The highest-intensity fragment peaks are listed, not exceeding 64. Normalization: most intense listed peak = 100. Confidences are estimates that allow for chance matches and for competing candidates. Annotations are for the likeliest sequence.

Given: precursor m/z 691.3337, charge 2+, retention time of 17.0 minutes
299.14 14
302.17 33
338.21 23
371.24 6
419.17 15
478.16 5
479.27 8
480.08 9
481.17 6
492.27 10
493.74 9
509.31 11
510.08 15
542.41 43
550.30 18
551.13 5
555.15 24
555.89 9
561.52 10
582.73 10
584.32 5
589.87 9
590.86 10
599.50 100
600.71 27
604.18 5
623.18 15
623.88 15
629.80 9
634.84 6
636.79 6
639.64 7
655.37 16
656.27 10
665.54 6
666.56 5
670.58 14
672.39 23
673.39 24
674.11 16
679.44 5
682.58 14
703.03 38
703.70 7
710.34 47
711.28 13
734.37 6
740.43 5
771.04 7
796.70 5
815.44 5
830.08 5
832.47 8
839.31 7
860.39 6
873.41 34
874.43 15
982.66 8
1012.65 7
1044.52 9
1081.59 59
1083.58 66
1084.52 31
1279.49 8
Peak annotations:
338.21  y2 +YR
550.30  y4 +PD
710.34  y5 +C(+57.02)
873.41  y6 +Y
493.74  y7(2+) +L
1083.58  y8 +P
542.41  y8(2+)
599.50  y9(2+) +N
634.84  y10(2+) +A
299.14  b3 +LAN
509.31  b5 +PL
672.39  b6 +Y
832.47  b7 +C(+57.02)
1044.52  b9 +PD
492.27  b5-17
655.37  b6-17
815.44  b7-17
682.58  p-18(2+)
551.13  y4 13C
711.28  y5 13C
874.43  y6 13C
1084.52  y8 13C
Likeliest peptide: LANPLYC(+57.02)PDYR, probability 0.99
Elemental formula: C62H92N16O18S; Theoretical neutral mass: 1380.6496 Da; Precursor mass error: +2.3 ppm; Matched intensity: 51%; Protein: Cytochrome b-c1 complex subunit 2, mitochondrial (UQCRC2, P22695); Species: Homo sapiens; Precursor neutral mass: 1380.653 Da; Specificity: one end was not made by the enzyme; Order not shown by the fragments: P8-D9, Y10-R11

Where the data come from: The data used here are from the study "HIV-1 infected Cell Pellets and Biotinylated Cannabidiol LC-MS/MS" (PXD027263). The biological source of the sample is Homo sapiens. Recorded for this sample: strain: U1 (HIV-1 infected promonocytic cell line); material: cell lysate, PMA-differentiated monocyte-derived macrophages; treatment: biotinylated cannabidiol bait; extract: streptavidin pull-down, low salt wash (TNE50 + 0.1% NP40). The protease here was trypsin. Precursors were fragmented using CID; instrument: Orbitrap Fusion. Expect fragment mass errors of up to 0.5 m/z.